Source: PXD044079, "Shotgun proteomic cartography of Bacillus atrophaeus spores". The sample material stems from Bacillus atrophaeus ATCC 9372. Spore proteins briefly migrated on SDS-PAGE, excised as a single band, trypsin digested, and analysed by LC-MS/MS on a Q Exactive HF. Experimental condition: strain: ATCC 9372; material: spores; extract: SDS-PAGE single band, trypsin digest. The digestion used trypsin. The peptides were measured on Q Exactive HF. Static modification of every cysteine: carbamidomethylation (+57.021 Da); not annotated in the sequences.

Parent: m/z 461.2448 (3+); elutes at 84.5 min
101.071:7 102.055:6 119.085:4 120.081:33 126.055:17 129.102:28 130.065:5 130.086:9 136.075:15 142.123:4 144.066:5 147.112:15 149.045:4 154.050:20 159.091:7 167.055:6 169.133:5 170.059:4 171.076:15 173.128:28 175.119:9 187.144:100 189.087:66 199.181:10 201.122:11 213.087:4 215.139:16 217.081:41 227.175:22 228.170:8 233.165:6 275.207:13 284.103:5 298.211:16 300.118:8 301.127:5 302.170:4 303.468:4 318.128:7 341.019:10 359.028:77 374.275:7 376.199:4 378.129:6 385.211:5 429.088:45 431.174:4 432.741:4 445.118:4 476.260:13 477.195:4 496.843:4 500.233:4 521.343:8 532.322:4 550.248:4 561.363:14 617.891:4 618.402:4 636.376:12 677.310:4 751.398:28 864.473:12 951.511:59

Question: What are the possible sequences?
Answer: SETISLDDFVKK - 99%

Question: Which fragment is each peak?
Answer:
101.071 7 ?
102.055 6 imm. E
119.085 4 ?
120.081 33 imm. F
126.055 17 ?
129.102 28 y1-H2O
130.065 5 ?
130.086 9 y1-NH3
136.075 15 ?
142.123 4 ?
144.066 5 ?
147.112 15 y1
149.045 4 ?
154.050 20 ?
159.091 7 ?
167.055 6 ?
169.133 5 ?
170.059 4 ?
171.076 15 ?
173.128 28 ?
175.119 9 ?
187.144 100 ?
189.087 66 a2
199.181 10 ?
201.122 11 ?
213.087 4 ?
215.139 16 ?
217.081 41 b2
227.175 22 ?
228.170 8 ?
233.165 6 ?
275.207 13 y2
284.103 5 ?
298.211 16 ?
300.118 8 b3-H2O
301.127 5 ?
302.170 4 int. TIS
303.468 4 ?
318.128 7 b3
341.019 10 ?
359.028 77 ?
374.275 7 y3
376.199 4 y6++
378.129 6 int. DDF
385.211 5 ?
429.088 45 ?
431.174 4 int. SLDD
432.741 4 y7++
445.118 4 ?
476.260 13 y8++
477.195 4 int. DDFV
496.843 4 ?
500.233 4 b5-H2O
521.343 8 y4
532.322 4 ?
550.248 4 ?
561.363 14 ?
617.891 4 ?
618.402 4 ?
636.376 12 ?
677.310 4 ?
751.398 28 y6
864.473 12 y7
951.511 59 y8

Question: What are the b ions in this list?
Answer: b2 and b3.

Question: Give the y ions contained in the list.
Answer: y1, y2, y3, y4, y6, y7 and y8.